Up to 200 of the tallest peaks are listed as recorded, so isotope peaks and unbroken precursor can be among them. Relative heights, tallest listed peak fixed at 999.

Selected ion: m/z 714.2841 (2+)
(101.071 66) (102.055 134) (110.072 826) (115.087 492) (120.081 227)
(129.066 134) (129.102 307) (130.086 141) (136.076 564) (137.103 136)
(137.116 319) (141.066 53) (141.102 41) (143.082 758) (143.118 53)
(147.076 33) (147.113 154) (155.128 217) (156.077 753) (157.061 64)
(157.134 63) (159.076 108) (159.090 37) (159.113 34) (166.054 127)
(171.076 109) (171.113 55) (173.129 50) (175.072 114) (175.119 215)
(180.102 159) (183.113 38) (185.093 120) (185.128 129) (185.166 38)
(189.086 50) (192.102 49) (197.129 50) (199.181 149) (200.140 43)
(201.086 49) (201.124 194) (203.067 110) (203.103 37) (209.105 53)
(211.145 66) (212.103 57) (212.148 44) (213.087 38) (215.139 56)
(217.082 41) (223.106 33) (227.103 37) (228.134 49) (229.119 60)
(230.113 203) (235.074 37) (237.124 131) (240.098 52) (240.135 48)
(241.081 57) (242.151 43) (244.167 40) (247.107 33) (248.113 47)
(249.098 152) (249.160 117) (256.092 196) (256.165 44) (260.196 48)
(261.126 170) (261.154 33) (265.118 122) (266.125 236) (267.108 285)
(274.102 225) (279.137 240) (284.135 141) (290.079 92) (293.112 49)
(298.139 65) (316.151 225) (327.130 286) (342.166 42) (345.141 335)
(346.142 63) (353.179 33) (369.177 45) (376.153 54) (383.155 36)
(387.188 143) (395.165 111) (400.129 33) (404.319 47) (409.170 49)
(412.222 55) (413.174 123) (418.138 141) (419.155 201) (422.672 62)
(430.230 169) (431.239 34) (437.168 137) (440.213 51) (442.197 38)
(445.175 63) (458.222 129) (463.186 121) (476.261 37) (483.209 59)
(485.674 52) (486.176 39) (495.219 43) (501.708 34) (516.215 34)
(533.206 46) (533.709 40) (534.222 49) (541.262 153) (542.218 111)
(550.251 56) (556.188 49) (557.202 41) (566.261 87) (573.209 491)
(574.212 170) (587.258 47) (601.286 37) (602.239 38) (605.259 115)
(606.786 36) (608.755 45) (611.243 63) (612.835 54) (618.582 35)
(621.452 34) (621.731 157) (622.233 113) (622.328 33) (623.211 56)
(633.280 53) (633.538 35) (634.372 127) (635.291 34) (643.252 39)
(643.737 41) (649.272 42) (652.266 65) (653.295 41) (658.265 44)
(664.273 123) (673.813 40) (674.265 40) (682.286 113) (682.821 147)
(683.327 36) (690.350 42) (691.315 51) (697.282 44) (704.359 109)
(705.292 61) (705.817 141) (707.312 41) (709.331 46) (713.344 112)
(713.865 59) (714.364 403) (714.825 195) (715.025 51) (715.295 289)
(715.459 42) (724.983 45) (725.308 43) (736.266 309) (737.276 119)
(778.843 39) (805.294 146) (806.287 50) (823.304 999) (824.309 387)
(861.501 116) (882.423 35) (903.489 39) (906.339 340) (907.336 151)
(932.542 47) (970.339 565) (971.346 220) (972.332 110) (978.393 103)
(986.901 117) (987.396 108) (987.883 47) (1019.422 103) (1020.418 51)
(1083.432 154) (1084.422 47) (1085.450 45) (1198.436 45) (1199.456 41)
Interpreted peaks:
ion	m/z
y1	156.077
y2	284.135
y3	413.174
y4	573.209
y5	736.266
y6	823.304
y7	970.339
y7++	485.674
y8	1083.432
y8++	542.218
y10++	643.252
b2	143.082
b3	230.113
b4	345.141
b5	458.222
b6	605.259
y2-H2O	266.125
y2-NH3	267.108
y3-H2O	395.165
y4-NH3	556.188
y6-H2O	805.294
y7-CH4SO	906.339
y8-CH4SO	1019.422
y8-H2O++	533.206
y10-CH4SO++	611.243
b3-H2O	212.103
b4-H2O	327.130
b5-H2O	440.213
b6-CH4SO	541.262
a2	115.087
a5	430.230
precursor-CH4SO++	682.286
int(AS-H2O)	141.066
int(AS)	159.076
int(SD-CO)	175.072
int(DL-CO)	201.124
int(SD)	203.067
int(DL)	229.119
int(M[+15.9949]S)	235.074
int(ASD-H2O)	256.092
int(LM[+15.9949])	261.126
int(ASD)	274.102
int(C[+57.0215]E)	290.079
int(SDL-H2O)	298.139
int(SDL)	316.151
int(DLM[+15.9949])	376.153
int(ASDL)	387.188
int(C[+57.0215]EQ-H2O)	400.129
int(C[+57.0215]EQ)	418.138
int(SDLM[+15.9949])	463.186
imm Q	101.071
imm E	102.055
imm H	110.072
imm Y	136.076
b4 isotope	346.142
y7++ isotope	486.176
y8-H2O++ isotope	533.709
y4 isotope	574.212
y5 isotope	737.276
y6 isotope	824.309
y7-CH4SO isotope	907.336
y7 isotope	971.346
y8-CH4SO isotope	1020.418
Best match: AASDLM[+15.9949]SYC[+57.0215]EQH - 0.99
Mods: oxidation on M6 and carbamidomethylation on C9
Molecular formula: C57H86N16O23S2
Mass error: +3.0 ppm
Intensity explained: 55%
Bonds covered: 10 of 11
Organism: Homo sapiens
Order not shown by the fragments: none

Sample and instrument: The sample originates from Homo sapiens. Sample conditions: material: formalin-fixed paraffin-embedded tumor tissue; clinical group: diffuse large B-cell lymphoma; mixed: patient tumor and super-SILAC cell line standard; extract: tryptic peptides, strong anion exchange fractionation. Ion dissociation was performed by HCD.